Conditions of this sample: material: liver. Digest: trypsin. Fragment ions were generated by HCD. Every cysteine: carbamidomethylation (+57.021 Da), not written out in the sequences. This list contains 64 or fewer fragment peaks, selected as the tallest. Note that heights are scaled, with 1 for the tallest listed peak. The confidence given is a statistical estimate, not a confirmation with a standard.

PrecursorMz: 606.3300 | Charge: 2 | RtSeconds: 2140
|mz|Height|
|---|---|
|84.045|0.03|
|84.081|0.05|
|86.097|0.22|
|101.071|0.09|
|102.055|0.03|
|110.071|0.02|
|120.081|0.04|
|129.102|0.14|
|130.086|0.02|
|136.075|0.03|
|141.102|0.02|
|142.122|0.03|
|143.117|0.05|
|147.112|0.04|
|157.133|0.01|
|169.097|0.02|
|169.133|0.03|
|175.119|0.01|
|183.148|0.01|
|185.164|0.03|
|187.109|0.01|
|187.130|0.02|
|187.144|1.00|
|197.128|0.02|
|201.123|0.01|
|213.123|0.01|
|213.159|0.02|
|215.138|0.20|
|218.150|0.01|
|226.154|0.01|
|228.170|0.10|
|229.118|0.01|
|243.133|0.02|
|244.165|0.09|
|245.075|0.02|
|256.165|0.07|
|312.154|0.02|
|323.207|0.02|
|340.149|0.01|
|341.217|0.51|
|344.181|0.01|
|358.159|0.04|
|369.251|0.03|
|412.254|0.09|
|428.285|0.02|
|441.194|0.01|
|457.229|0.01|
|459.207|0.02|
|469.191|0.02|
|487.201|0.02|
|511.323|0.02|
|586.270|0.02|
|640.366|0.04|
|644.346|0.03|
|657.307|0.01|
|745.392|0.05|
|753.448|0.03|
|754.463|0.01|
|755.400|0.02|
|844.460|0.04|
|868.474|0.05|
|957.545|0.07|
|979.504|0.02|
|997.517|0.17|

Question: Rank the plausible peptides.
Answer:
1. TIEDIEVAPPK	high

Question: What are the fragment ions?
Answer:
187.144 → a2
341.217 → y3
86.097 → imm(L/I)
215.138 → b2
997.517 → y9
129.102 → y1-H2O
244.165 → y2
412.254 → y4
256.165 → y5 2+
868.474 → y8
84.081 → imm(K-NH3)
640.366 → y6
147.112 → y1
358.159 → int IED
753.448 → y7
84.045 → imm(E-H2O)
102.055 → imm(E)
459.207 → b4
243.133 → int IE
323.207 → y3-H2O
487.201 → int EDIE
511.323 → y5
169.097 → int AP
245.075 → int ED
141.102 → int AP-CO
130.086 → y1-NH3
197.128 → b2-H2O
979.504 → y9-H2O
201.123 → int DI-CO
344.181 → b3
226.154 → y2-H2O
340.149 → int IED-H2O
229.118 → int DI
457.229 → int DIEV
441.194 → b4-H2O